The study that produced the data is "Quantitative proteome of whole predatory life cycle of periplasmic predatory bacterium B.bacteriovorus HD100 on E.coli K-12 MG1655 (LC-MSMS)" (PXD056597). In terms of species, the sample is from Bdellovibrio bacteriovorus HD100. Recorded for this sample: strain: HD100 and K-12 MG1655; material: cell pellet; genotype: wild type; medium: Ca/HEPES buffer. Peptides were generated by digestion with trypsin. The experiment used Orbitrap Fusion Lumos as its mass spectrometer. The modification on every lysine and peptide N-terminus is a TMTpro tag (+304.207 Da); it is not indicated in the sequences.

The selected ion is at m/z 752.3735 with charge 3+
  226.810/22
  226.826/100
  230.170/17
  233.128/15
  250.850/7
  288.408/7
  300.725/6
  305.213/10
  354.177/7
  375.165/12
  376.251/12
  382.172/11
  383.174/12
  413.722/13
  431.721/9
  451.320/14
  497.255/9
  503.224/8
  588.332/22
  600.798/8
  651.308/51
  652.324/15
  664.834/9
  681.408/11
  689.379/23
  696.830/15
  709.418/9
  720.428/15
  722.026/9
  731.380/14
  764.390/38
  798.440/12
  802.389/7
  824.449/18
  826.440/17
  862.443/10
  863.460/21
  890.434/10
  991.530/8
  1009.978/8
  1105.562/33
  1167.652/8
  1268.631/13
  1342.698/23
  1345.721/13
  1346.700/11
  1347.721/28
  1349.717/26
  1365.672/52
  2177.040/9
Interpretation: M[Oxidation]AETHPYNQVIPYTDR - 99%
PTMs: oxidation on M1; Formula: C93[13C]7H152N24[15N]2O31S; Theoretical neutral mass: 2254.1013 Da; Error: -1.2 ppm; Intensity explained: 42%; Bond coverage: 8 of 15; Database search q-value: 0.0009; Protein: NADH-quinone oxidoreductase subunit C/D (nuoC, Q6MIR5); Location: 220-235; Order not shown by the fragments: M1-E3, T4-H5, P12-R16
Fragment assignments: 1365.672 is y11, 651.308 is y5, 764.390 is y6, 1105.562 is y9, 689.379 is b4-CH4SO, 588.332 is b3-CH4SO, 863.460 is y7, 826.440 is b5-CH4SO, 696.830 is b9²⁺, 652.324 is b3, 1268.631 is y10, 375.165 is internal PYN, 862.443 is a5, 305.213 is whole tag, 890.434 is b5, 991.530 is y8, 503.224 is internal PYNQ, 802.389 is y13²⁺